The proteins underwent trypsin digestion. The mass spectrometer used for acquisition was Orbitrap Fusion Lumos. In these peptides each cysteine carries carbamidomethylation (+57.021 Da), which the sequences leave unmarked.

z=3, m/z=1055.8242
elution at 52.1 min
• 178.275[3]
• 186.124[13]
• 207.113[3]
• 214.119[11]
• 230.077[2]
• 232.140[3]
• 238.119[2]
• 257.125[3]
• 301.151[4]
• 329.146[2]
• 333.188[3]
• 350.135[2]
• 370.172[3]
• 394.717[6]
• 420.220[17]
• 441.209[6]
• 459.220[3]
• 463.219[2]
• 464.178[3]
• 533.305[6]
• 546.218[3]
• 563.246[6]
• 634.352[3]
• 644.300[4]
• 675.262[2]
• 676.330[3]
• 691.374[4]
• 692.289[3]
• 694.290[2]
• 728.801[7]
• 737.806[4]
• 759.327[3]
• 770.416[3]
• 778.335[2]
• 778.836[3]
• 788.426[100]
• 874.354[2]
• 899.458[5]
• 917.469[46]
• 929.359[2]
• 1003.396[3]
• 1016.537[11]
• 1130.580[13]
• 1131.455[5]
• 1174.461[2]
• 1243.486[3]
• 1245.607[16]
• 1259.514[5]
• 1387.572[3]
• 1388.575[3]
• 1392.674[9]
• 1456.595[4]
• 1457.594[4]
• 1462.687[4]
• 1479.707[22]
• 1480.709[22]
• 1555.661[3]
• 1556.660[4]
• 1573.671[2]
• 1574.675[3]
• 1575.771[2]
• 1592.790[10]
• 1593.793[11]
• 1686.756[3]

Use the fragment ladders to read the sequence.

The neutral mass calculated from the precursor m/z 1055.8242 and charge 3+ is 3164.451 Da.

y-ion ladder, read starting at the C-terminus, from H2O plus a proton (19.018):
y2 232.140: +213.122 = perhaps G + R, or N + V (order unknown)
y3 333.188: +101.048 = T
y4 420.220: +87.032 = S
y5 533.305: +113.085 = L/I
y6 634.352: +101.047 = T
y7 691.374: +57.022 = G
y8 788.426: +97.052 = P
y9 917.469: +129.043 = E
y10 1016.537: +99.068 = V
y11 1130.580: +114.043 = N
y12 1245.607: +115.027 = D
y13 1392.674: +147.067 = F
y14 1479.707: +87.033 = S
y15 1592.790: +113.083 = L/I
Gap from the last y ion to MH+: 1572.67 = an unassigned stretch

b series read N-terminus first; origin at a proton (1.007):
b2 214.119: +213.112 = perhaps G + R, or N + V (order unknown)
b3 301.151: +87.032 = S
b5 459.220: +158.069 = perhaps A + S, or G + T (order unknown)
b7 644.300: +185.080 = perhaps A + N, or G + Q (order unknown)
b8 759.327: +115.027 = D
b9 874.354: +115.027 = D
b10 1003.396: +129.042 = E
b11 1131.455: +128.059 = Q
b12 1259.514: +128.059 = Q
b13 1387.572: +128.058 = Q
b? 1573.671: +186.099 = perhaps W, or S + V (order unknown)
b? 1686.756: +113.085 = L/I

The steps fix [213.112 Da]S[158.069 Da][185.080 Da]DDEQQQ[186.099 Da]LSFDNVEPGTLST[213.122 Da], where a mass stands for residues that they leave open. Any L could be I.

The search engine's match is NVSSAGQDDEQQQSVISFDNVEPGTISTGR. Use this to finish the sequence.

213.112 Da is NV, whose residues add up to 213.111.
158.069 Da is SA, whose residues add up to 158.069.
185.080 Da is GQ, whose residues add up to 185.080.
186.099 Da is SV, whose residues add up to 186.100.
213.122 Da is GR, whose residues add up to 213.123.
Peptide mass: 3164.449 Da (calculated).

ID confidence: 0.99
Explained peaks: 186.12 a2, 214.12 b2, 230.08 int(DN), 232.14 y2, 257.13 int(QQ), 301.15 b3, 329.15 int(DNV), 333.19 y3, 350.14 int(SFD), 370.17 b4-H2O, 394.72 y8++, 420.22 y4, 441.21 b5-H2O, 459.22 b5, 463.22 int(ISFD), 464.18 int(SFDN), 533.31 y5, 634.35 y6, 644.30 b7, 691.37 y7, 759.33 b8, 770.42 y8-H2O, 788.43 y8, 874.35 b9, 899.46 y9-H2O, 917.47 y9, 1003.40 b10, 1016.54 y10, 1130.58 y11, 1131.46 b11, 1245.61 y12, 1259.51 b12, 1387.57 b13, 1388.58 b13 isotope, 1392.67 y13, 1456.60 b14-H2O, 1457.59 b14-H2O isotope, 1462.69 y14-NH3, 1479.71 y14, 1480.71 y14 isotope, 1555.66 b15-H2O, 1556.66 b15-NH3, 1573.67 b15, 1574.68 b15 isotope, 1575.77 y15-NH3, 1592.79 y15, 1593.79 y15 isotope, 1686.76 b16